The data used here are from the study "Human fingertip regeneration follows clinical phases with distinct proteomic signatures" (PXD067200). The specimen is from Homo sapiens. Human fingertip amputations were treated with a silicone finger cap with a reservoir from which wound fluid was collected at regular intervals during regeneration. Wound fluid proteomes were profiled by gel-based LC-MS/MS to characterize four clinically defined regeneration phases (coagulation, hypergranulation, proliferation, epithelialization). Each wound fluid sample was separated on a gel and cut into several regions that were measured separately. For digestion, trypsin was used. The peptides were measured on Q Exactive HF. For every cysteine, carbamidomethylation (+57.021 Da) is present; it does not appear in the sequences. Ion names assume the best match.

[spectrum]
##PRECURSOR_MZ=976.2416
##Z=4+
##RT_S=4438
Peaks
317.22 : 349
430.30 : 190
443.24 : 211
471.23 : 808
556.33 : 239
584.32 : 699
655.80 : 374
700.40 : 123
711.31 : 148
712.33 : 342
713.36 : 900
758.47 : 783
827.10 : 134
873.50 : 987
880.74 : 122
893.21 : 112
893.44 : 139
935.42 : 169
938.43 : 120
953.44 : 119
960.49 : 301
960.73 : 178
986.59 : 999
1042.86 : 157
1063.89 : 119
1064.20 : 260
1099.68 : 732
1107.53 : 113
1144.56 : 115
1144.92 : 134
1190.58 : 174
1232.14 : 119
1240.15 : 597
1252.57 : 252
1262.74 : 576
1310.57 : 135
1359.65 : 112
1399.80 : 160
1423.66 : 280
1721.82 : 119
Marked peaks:
- y3 +GLK, 317.22
- y4 +L, 430.30
- y8, 758.47
- y9 +N[Deamidated], 873.50
- y10 +L, 986.59
- y11 +I, 1099.68
- y12 +Y, 1262.74
- y13 +H, 1399.80
- y13++, 700.40
- y23++, 1240.15
- y23+++, 827.10
- y31+++, 1144.56
- b4, 471.23
- b5 +L, 584.32
- b6 +E, 713.36
- b11, 1310.57
- b11++, 655.80
- b12 +L, 1423.66
- b12++, 712.33
- b23+++, 880.74
- a4, 443.24
- a5, 556.33
- internal-PM[Oxidation]SHEL, 711.31
Top hit: SFVHLEPM[Oxidation]SHELPCGHTQTVQAHYILN[Deamidated]GGTLLGLK, probability 0.80; or something else, probability 0.20